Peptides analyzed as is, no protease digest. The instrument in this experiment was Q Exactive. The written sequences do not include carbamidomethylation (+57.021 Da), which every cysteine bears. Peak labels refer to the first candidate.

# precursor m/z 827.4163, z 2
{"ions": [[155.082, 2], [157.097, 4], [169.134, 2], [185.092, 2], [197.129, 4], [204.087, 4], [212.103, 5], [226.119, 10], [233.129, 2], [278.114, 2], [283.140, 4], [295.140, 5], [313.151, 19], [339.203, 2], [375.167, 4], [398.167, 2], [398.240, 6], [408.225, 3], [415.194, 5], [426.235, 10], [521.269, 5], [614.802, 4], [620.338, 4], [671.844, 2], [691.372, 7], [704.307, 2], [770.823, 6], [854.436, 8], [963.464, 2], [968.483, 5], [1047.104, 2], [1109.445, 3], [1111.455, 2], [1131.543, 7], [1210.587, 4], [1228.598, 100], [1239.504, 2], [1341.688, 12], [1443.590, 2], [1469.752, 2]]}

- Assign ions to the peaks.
  y5 (521.269) | y6 +V (620.338) | y7 +A (691.372) | y8 +Y (854.436) | y9 +N (968.483) | y10 +Y (1131.543) | y11 +P (1228.598) | y11++ (614.802) | y12 +L (1341.688) | y13 +Q (1469.752) | b2 +SP (185.092) | b3 +Q (313.151) | b4 +L (426.235) | b8 (963.464) | y11-H2O (1210.587) | b3-H2O (295.140) | b4-H2O (408.225) | a2 (157.097) | a4 (398.240) | internal PQ (226.119) | internal YN (278.114) | internal PQL (339.203) | internal PYN (375.167)

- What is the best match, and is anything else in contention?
  1. SPQLPYNYAVTASSR [very strong]

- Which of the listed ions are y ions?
  y5, y6, y7, y8, y9, y10, y11, y12 and y13.

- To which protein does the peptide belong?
  U3 small nucleolar RNA-associated protein 15 homolog (Utp15, Q8C7V3, Mus musculus), residues 47 to 61.

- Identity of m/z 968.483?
  The annotation at m/z 968.483 is y9, which stands for the last 9 residues (NYAVTASSR), charge 1+.

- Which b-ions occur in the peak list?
  b2, b3, b4 and b8.